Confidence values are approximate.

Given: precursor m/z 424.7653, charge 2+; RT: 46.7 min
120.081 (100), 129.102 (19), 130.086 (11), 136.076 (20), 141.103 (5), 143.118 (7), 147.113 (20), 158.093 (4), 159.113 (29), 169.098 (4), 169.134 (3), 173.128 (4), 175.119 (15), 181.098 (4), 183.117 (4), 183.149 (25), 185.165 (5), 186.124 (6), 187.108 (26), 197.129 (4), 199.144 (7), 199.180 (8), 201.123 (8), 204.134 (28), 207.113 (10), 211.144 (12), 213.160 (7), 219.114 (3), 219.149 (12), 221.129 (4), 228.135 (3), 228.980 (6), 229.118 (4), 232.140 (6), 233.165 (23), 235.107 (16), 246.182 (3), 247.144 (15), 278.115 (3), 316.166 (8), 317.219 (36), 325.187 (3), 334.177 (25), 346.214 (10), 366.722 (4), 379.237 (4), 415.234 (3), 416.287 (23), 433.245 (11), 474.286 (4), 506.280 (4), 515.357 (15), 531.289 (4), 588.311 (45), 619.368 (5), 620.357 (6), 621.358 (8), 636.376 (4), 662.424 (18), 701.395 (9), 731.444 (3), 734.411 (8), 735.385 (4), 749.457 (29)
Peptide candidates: {"VSFVVLGK": "99%"}
Modifications: none
Elemental formula: C41H69N9O10
Monoisotopic mass: 847.5167 Da
Error: -0.8 ppm
Share of listed intensity explained: 64%
Cleavages seen: 7 of 7
Measured neutral mass: 847.516 Da
Cleavage: one end was not made by the enzyme
Stretches of unproven order: none
What each peak is: 120.081 imm. F; 317.219 y3; 749.457 y7; 159.113 a2; 204.134 y2; 187.108 b2; 334.177 b3; 416.287 y4; 147.113 y1; 129.102 y1-H2O; 662.424 y6; 235.107 int. SF; 247.144 int. FV; 515.357 y5; 219.149 int. FV-CO; 433.245 b4; 130.086 y1-NH3; 207.113 int. SF-CO; 346.214 int. FVV; 316.166 b3-H2O; 213.160 int. VL; 199.144 int. VV; 186.124 y2-H2O; 185.165 int. VL-CO; 366.722 y7-NH3²⁺; 169.098 b2-H2O; 731.444 y7-H2O; 415.234 b4-H2O

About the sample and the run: Conditions of this sample: organism: Metallosphaera javensis; material: whole cells; treatment: none (host monoculture). The protein sample was treated with trypsin for digestion. Instrument: Orbitrap Exploris 480, HCD.